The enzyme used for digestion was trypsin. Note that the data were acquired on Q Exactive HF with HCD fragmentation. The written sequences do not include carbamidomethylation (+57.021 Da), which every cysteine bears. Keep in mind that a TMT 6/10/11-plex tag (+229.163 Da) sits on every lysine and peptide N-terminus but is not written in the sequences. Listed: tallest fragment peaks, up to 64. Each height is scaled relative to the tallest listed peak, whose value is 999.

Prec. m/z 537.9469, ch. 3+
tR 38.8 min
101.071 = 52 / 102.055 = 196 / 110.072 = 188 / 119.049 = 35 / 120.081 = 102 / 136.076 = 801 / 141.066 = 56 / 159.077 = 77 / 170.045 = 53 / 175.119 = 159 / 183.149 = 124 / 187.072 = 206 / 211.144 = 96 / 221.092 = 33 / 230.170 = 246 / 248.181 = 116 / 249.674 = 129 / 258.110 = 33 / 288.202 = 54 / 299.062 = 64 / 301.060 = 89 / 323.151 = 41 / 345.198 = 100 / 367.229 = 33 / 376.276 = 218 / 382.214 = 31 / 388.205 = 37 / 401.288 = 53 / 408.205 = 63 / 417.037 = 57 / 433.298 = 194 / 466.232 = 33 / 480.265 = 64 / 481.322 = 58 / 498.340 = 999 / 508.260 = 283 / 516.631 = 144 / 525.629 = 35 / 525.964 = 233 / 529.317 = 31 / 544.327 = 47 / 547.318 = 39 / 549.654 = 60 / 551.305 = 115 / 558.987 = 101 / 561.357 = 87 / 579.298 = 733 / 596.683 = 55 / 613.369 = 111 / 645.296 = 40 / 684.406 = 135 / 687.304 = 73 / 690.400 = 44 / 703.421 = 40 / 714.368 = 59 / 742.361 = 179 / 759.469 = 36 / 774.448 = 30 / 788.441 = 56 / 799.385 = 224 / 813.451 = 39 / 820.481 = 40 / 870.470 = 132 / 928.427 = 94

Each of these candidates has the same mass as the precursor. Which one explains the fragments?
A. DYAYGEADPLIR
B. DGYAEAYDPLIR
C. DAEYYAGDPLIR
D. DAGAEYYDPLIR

A = DYAYGEADPLIR.

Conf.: 99%
Fragment matches: 498.340 (y(4)), 136.076 (Y immonium), 579.298 (b(3)), 508.260 (b(2)), 230.170 (whole tag), 799.385 (b(5)), 187.072 (int GE), 102.055 (E immonium), 742.361 (b(4)), 175.119 (y(1)), 684.406 (y(6)), 870.470 (y(8)), 249.674 (y(4)^2), 183.149 (int PL-CO), 551.305 (a(3)), 613.369 (y(5)), 345.198 (b(1)), 211.144 (int PL), 928.427 (b(6)), 159.077 (int GE-CO), 480.265 (a(2)), 714.368 (a(4)), 288.202 (y(2)), 401.288 (y(3)), 813.451 (y(7)), 258.110 (int GEA), 221.092 (int YG)